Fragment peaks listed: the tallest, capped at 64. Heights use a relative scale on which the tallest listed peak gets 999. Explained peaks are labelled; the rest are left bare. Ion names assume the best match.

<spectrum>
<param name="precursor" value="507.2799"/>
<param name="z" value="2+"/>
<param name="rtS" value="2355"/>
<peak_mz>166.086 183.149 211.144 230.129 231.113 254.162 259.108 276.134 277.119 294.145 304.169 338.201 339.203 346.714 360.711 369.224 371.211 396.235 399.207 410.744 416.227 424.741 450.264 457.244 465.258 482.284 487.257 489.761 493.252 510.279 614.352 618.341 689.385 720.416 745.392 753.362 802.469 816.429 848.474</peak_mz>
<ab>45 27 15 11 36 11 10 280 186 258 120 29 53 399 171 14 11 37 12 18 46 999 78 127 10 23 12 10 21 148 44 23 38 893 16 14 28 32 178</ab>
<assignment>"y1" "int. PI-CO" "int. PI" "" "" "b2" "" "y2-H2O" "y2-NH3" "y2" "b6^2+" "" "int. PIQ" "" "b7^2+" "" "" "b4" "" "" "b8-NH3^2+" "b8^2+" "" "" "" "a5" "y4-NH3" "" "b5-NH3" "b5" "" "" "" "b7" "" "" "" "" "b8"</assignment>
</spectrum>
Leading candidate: RPAANPIQF [almost certain, 99%]
Molecular formula: C46H72N14O12
Monoisotopic mass: 1012.5454 Da
Share of listed intensity explained: 79%
Bonds covered: 6 of 8
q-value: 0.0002
Protein match: Ribonucleoside-diphosphate reductase large subunit (RRM1, P23921)
Residues: 742-750
Measured neutral mass: 1012.545 Da
Order not shown by the fragments: R1-P2

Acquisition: The sample analysed here came from Homo sapiens. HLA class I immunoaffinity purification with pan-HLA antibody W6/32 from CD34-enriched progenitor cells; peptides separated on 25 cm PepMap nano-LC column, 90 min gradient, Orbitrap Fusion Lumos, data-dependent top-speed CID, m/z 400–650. The sample: material: CD34-enriched hematopoietic progenitor cells from mobilized blood; clinical group: benign (no hematological malignancy); extract: HLA class I peptides (W6/32 immunoaffinity); method: nano-LC-MS/MS, Orbitrap Fusion Lumos, CID, positive. Digestion enzyme: none used. The method of fragmentation was CID.